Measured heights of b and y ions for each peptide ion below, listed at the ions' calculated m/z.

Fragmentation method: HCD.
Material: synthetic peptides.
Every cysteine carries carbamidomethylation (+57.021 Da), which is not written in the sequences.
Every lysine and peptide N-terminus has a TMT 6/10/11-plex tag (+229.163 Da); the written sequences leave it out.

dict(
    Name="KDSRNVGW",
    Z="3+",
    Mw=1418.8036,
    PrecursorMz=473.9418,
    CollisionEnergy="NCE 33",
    mz=[351.731,262.119,718.363,205.097,473.298,294.218,608.364,395.247,530.319,833.390,579.853,702.455],
    I=[999,290,280,260,100,90,80,40,40,30,20,10],
    ann=["b2++","y2","y6","y1","b4++","b1++","b7++","b3++","b5++","y7","b6++","b2"]
)

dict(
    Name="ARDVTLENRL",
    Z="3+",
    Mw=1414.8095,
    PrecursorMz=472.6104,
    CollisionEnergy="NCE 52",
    mz=[286.671,301.207,229.158,531.289,402.246,386.729,336.206,288.203,572.335,644.373,132.102,457.308,745.420,443.271,772.451,507.793,671.404,564.814,844.489],
    I=[999,552,507,447,328,239,134,89,89,89,75,75,75,60,45,30,30,15,15],
    ann=["b3++","b1","b2++","y4","y3","b5++","b4++","y2","b3","y5","y1","b2","y6","b6++","b5","b7++","b4","b8++","y7"]
)

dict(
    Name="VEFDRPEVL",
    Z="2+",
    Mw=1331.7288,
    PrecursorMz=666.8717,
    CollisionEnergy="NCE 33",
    mz=[438.742,551.790,613.367,720.377,329.239,458.281,601.324],
    I=[999,666,666,666,333,333,333],
    ann=["b5++","b7++","y5","b4","b1","b2","b8++"]
)

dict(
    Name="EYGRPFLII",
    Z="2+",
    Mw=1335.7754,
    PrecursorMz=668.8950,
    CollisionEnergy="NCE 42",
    mz=[359.213,368.203,546.806,490.264,522.276,579.298,978.577,245.186,603.348,132.102,602.391,735.399,416.729,815.514,758.492,1092.604],
    I=[999,545,545,500,477,454,454,295,182,136,114,114,91,91,45,45],
    ann=["b1","b4++","b7++","b6++","b2","b3","y8","y2","b8++","y1","y5","b4","b5++","y7","y6","b7"]
)